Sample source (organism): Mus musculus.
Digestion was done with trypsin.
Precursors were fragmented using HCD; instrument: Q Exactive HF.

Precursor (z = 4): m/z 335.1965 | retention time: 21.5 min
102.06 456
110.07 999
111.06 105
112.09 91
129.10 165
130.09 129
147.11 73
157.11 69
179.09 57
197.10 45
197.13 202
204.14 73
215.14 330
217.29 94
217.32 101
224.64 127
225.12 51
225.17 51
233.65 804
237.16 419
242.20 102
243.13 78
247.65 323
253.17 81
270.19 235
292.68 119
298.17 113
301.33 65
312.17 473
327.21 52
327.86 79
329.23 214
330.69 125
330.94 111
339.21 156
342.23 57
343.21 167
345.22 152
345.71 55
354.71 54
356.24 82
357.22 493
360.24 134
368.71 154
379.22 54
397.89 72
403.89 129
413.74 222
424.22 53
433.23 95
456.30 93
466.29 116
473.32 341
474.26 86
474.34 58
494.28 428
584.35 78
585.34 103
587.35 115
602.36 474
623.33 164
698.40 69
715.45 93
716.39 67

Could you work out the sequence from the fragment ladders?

Precursor: m/z 335.1965; charge: 4+; neutral mass: 1336.757 Da.

y-ion series, C-terminus onward, starting at 19.018 (water plus a proton):
y1 147.11: +128.09 = K
y2 204.14: +57.03 = G
y3 360.24: +156.10 = R
y4 473.32: +113.08 = L/I
y5 602.36: +129.04 = E
y6 715.45: +113.09 = L/I
Going from the last y ion to the whole peptide (MH+): 622.31 = an unassigned stretch

Stepping through the b ions from the N-terminus, beginning from a proton (1.007):
b2 270.19: +269.18 = a gap consistent with L/I + R
b3 357.22: +87.03 = S
b4 494.28: +137.06 = H
b5 623.33: +129.05 = E

Sequence with mass gaps: [269.18]SHELELRGK. L stands for leucine or isoleucine, which have the same mass.

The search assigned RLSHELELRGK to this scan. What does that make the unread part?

Gap 269.18 -> RL (269.185)
Peptide mass: 1336.758 Da (calculated).

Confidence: 99%
Identified fragments: Imm-E (102.06); Imm-H (110.07); Imm-R-NH3 (112.09); y1-H2O (129.10); y1-NH3 (130.09); y1 (147.11); y2 (204.14); int. EL-CO (215.14); int. EL-H2O (225.12); y4^2 (237.16); a2 (242.20); int. EL (243.13); b4^2 (247.65); b2-NH3 (253.17); b2 (270.19); y5-H2O^2 (292.68); b5^2 (312.17); int. LRG (327.21); y8^3 (327.86); a3 (329.23); prec-H2O^4 (330.69); prec-H2O^4 isotope (330.94); b3-H2O (339.21); y3-H2O (342.23); y3-NH3 (343.21); b3 (357.22); y3 (360.24); b6^2 (368.71); b10^3 (397.89); y7-H2O^2 (413.74); b7-H2O^2 (424.22); b7^2 (433.23); a4 (466.29); y4 (473.32); b4 (494.28); y5-H2O (584.35); y5-NH3 (585.34); y5 (602.36); b5 (623.33); y6 (715.45)